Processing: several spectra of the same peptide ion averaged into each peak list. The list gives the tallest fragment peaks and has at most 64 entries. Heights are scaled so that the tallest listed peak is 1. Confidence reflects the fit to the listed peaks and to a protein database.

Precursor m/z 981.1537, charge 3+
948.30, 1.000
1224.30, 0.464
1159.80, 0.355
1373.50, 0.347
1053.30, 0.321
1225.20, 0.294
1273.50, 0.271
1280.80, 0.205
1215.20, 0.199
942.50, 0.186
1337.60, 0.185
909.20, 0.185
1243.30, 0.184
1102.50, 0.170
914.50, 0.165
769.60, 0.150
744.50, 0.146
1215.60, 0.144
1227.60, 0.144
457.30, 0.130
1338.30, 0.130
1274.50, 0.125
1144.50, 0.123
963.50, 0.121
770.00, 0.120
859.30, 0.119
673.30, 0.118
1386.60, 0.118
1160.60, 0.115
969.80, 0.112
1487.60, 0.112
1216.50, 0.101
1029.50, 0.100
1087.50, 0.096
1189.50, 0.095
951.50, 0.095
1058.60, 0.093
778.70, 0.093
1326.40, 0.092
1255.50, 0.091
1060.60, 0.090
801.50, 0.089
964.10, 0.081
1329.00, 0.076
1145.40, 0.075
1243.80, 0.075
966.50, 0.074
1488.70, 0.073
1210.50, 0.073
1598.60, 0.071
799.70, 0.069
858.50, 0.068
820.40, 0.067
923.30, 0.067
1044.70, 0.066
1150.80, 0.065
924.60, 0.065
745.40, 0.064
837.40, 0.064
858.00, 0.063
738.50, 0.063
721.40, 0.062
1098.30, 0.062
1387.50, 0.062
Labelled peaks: 457.30 = y3; 673.30 = y5; 801.50 = y6; 914.50 = y7; 1029.50 = y8; 1144.50 = y9; 1273.50 = y10; 1386.60 = y11; 1487.60 = y12; 744.50 = y12++; 858.00 = y14++; 1053.30 = y17++; 1102.50 = y18++; 1159.80 = y19++; 1224.30 = y20++; 1280.80 = y21++; 1337.60 = y22++; 1373.50 = y23++; 738.50 = b7; 837.40 = b8; 951.50 = b9; 1227.60 = b11; 778.70 = b14++; 1243.30 = b22++; 1255.50 = y10-H2O; 1150.80 = y19-H2O++; 1215.20 = y20-H2O++; 721.40 = b7-NH3; 820.40 = b8-NH3; 1210.50 = b11-NH3; 769.60 = b14-H2O++; 948.30 = y24+++ or b17-H2O++; 1145.40 = y9 isotope; 1274.50 = y10 isotope; 1387.50 = y11 isotope; 1488.70 = y12 isotope
First choice: VPANLENVNFEVQTIEDDLKTDFYK (99%)
PTMs: none | Formula: C132H201N31O45 | Calculated monoisotopic mass: 2940.4393 Da | Intensity explained: 68% | Backbone bonds with an ion: 18 of 24 | Organism: Rattus norvegicus

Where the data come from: The sample material stems from Rattus norvegicus. Spectra were acquired by CID fragmentation. Fragment m/z values are accurate only to about 0.5.